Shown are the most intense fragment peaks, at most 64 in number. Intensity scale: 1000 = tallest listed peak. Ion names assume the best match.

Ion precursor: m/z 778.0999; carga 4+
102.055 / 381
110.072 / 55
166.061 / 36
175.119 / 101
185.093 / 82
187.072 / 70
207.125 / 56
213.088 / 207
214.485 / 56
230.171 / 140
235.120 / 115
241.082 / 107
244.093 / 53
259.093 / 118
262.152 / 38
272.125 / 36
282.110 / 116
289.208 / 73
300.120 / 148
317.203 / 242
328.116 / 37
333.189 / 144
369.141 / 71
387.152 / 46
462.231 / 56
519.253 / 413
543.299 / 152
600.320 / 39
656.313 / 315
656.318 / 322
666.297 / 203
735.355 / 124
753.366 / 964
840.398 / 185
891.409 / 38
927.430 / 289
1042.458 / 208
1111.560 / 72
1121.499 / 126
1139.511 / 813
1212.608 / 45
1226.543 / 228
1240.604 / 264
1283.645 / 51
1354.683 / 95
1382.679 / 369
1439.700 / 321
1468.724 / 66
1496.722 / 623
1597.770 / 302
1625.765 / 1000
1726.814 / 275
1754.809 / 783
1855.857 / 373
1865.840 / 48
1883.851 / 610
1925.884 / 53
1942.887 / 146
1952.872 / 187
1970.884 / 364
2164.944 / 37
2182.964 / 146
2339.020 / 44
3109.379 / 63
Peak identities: y1 175.119 | y2 262.152 | y3 333.189 | y4 462.231 | y5 519.253 | y6 656.313 | y7 753.366 | y8 840.398 | y9 927.430 | y10 1042.458 | y11 1139.511 | y12 1226.543 | b1 317.203 | b3 543.299 | b4 600.320 | b8 1111.560 | b9 1240.604 | b10++ 656.318 | b11 1382.679 | b12 1439.700 | b13 1496.722 | b14 1625.765 | b15 1754.809 | b16 1883.851 | b17 1970.884 | b19 2182.964 | y7-H2O 735.355 | y11-H2O 1121.499 | b16-H2O 1865.840 | b17-H2O 1952.872 | b19-H2O 2164.944 | b21-H2O 2339.020 | a1 289.208 | a9 1212.608 | a11 1354.683 | a13 1468.724 | a14 1597.770 | a15 1726.814 | a16 1855.857 | a17 1942.887 | parent 3109.379 | internal-SP 185.093 | internal-EG 187.072 | internal-PH-CO 207.125 | internal-PD 213.088 | internal-PH 235.120 | internal-EE-H2O 241.082 | internal-GGE 244.093 | internal-EE 259.093 | internal-EAA 272.125 | internal-SPD-H2O 282.110 | internal-SPD 300.120 | internal-SPDS 387.152 | imm E 102.055 | imm H 110.072 | tag ion 230.171
Putative peptide: (tmt)-SPEGPREEEAAGGEEESPDSSPHGEASR
ID confidence: confident, 99%
Mods: a TMT 6/10/11-plex tag on the N-terminus
Molecular formula: C122[13C]4H194N37[15N]O54
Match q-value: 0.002
Taxon: Homo sapiens
Precursor neutral mass: 3108.370 Da
Order taken from the database: P2-E3, P5-E8

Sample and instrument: Derived from Homo sapiens. Conditions of this sample: strain: iPSC line with NKX2-1 GFP and SFTPC tdTomato reporters; material: iPSC-derived alveolar epithelial type 2 cells; genotype: doxycycline-inducible KRAS G12D in AAVS1; extract: whole proteome; tmt mix: doxycycline vs vehicle. Peptides were produced with trypsin as the protease. Instrument | Q Exactive HF-X. Charge deconvolution was applied to those fragments whose charge was readable.